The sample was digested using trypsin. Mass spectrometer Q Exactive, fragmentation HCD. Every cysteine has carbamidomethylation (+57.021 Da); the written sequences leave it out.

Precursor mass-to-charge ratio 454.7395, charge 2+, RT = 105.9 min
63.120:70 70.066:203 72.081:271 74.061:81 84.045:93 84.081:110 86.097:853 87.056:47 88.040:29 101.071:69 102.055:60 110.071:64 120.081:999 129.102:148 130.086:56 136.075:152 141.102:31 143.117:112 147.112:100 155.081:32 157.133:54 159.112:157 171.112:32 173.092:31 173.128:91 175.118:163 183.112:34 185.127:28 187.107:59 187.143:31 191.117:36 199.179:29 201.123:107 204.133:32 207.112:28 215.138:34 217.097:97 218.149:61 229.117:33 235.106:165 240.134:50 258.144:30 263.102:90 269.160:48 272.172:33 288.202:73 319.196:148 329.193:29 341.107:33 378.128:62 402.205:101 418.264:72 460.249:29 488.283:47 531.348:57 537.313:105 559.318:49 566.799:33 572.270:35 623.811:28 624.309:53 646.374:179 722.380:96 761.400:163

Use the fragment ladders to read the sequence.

The precursor has m/z 454.7395 and charge 2+, which gives a neutral mass of 907.464 Da.

y-ion ladder, read starting at the C-terminus, from H2O plus a proton (19.018):
y1 147.112: +128.094 = K
y2 218.149: +71.037 = A
y3 319.196: +101.047 = T
y4 418.264: +99.068 = V
y5 531.348: +113.084 = L/I
y6 646.374: +115.026 = D
y7 761.400: +115.026 = a gap consistent with D
Taking the last y ion from MH+ leaves 147.07 = F

b series, N-terminal residue first, counted from a proton (1.007):
b2 263.102: +262.095 = a gap (could be D + F, or M + M, in either order)
b3 378.128: +115.026 = D

These steps get as far as F<gap 115.026>DLVTAK, leaving the gaps open. Each L may be isoleucine.

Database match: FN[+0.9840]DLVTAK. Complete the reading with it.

115.026 = N[+0.9840] (calculated 115.027)
The whole peptide comes to 907.465 Da, against 907.464 measured.

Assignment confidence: 0.99
Fragment annotation: 72.081 immonium V, 74.061 immonium T, 84.081 immonium K-NH3, 86.097 immonium L/I, 88.040 immonium D, 120.081 immonium F, 129.102 y1-H2O+, 130.086 y1-NH3+, 147.112 y1+, 155.081 internal-TA-H2O, 173.092 internal-TA, 201.123 y2-NH3+, 218.149 y2+, 229.117 internal-DL, 235.106 a2+, 263.102 b2+, 319.196 y3+, 378.128 b3+, 418.264 y4+, 531.348 y5+, 572.270 b5-H2O+, 646.374 y6+, 761.400 y7+